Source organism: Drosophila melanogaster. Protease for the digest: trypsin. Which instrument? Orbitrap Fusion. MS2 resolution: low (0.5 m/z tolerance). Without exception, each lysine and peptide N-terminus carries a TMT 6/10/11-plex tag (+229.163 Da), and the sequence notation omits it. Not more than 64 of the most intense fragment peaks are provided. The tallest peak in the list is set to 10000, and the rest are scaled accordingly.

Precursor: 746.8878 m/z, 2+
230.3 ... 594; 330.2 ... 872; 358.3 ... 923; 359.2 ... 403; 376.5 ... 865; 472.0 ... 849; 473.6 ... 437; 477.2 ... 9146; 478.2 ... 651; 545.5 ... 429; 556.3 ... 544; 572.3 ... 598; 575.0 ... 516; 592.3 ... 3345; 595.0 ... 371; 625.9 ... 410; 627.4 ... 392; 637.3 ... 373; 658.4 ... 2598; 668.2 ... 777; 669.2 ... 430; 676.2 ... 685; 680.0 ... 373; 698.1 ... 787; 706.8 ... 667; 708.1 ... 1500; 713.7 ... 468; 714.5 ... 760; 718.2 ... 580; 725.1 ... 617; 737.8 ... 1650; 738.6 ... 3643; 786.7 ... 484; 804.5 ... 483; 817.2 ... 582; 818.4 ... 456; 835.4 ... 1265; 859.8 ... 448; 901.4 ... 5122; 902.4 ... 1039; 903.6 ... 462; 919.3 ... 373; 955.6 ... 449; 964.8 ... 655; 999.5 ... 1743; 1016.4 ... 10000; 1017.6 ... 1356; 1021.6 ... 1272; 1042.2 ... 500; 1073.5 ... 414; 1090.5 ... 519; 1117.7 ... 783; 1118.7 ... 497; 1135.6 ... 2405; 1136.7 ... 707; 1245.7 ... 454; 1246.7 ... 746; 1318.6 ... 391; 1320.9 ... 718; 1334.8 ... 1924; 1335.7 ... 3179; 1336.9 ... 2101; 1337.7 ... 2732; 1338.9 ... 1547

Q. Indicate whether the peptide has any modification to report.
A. No reportable modification.

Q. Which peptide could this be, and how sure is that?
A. QNGEQDDTK, confident, 99%

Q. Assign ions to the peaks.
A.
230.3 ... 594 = n/a; 330.2 ... 872 = a1; 358.3 ... 923 = b1; 359.2 ... 403 = n/a; 376.5 ... 865 = y1; 472.0 ... 849 = b2; 473.6 ... 437 = n/a; 477.2 ... 9146 = y2; 478.2 ... 651 = y2 isotope; 545.5 ... 429 = n/a; 556.3 ... 544 = n/a; 572.3 ... 598 = n/a; 575.0 ... 516 = n/a; 592.3 ... 3345 = y3; 595.0 ... 371 = n/a; 625.9 ... 410 = n/a; 627.4 ... 392 = n/a; 637.3 ... 373 = n/a; 658.4 ... 2598 = b4; 668.2 ... 777 = n/a; 669.2 ... 430 = n/a; 676.2 ... 685 = n/a; 680.0 ... 373 = n/a; 698.1 ... 787 = n/a; 706.8 ... 667 = n/a; 708.1 ... 1500 = n/a; 713.7 ... 468 = n/a; 714.5 ... 760 = n/a; 718.2 ... 580 = n/a; 725.1 ... 617 = n/a; 737.8 ... 1650 = prec-H2O^2; 738.6 ... 3643 = n/a; 786.7 ... 484 = n/a; 804.5 ... 483 = n/a; 817.2 ... 582 = n/a; 818.4 ... 456 = y5-NH3; 835.4 ... 1265 = y5; 859.8 ... 448 = n/a; 901.4 ... 5122 = b6; 902.4 ... 1039 = b6 isotope; 903.6 ... 462 = n/a; 919.3 ... 373 = n/a; 955.6 ... 449 = n/a; 964.8 ... 655 = n/a; 999.5 ... 1743 = b7-NH3; 1016.4 ... 10000 = b7; 1017.6 ... 1356 = n/a; 1021.6 ... 1272 = y7; 1042.2 ... 500 = n/a; 1073.5 ... 414 = n/a; 1090.5 ... 519 = n/a; 1117.7 ... 783 = n/a; 1118.7 ... 497 = n/a; 1135.6 ... 2405 = y8; 1136.7 ... 707 = y8 isotope; 1245.7 ... 454 = n/a; 1246.7 ... 746 = n/a; 1318.6 ... 391 = n/a; 1320.9 ... 718 = n/a; 1334.8 ... 1924 = n/a; 1335.7 ... 3179 = n/a; 1336.9 ... 2101 = n/a; 1337.7 ... 2732 = n/a; 1338.9 ... 1547 = n/a

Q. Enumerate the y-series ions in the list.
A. y1, y2, y3, y5, y7 and y8.

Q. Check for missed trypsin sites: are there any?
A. Zero missed sites.

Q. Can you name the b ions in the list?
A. b1, b2, b4, b6 and b7.

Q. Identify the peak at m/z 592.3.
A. That's y3 at m/z 592.3, in other words the last 3 residues (DTK), charge 1+.